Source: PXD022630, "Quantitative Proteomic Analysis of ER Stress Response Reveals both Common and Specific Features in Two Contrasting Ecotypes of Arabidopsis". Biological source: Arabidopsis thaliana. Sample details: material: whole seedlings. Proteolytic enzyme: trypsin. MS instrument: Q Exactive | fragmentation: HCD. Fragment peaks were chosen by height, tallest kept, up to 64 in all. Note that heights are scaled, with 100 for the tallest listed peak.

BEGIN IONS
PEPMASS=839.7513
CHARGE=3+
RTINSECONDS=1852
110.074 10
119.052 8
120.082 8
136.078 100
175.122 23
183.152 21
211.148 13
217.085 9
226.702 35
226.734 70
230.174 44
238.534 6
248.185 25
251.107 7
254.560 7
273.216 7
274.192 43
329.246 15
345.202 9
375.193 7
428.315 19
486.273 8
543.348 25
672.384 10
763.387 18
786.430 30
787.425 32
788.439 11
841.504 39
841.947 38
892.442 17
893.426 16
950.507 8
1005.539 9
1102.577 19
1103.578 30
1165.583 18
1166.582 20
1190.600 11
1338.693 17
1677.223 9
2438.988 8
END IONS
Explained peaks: imm. Y at 136.08 | tag ion at 230.17 | y2 at 274.19 | b6 at 786.43 | b3 at 543.35 | y1 at 175.12 | PI-CO internal at 183.15 | b9 M+1 at 1166.58 | y9 at 1102.58 | b2 at 428.32 | b9 at 1165.58 | y6 at 763.39 | y7 at 892.44 | b1 at 329.25 | PI internal at 211.15 | b4 at 672.38 | y8 at 1005.54 | TD internal at 217.09 | y4 at 486.27 | YS internal at 251.11
Putative IDs:
1. [TMT6plex]-VVN[Deamidated]EGGYTDYSPIEYNPDVR [high]
Theoretical neutral mass: 2516.1910 Da
Precursor error: +16.3 ppm
Share of listed intensity explained: 53%
Bonds covered: 13 of 19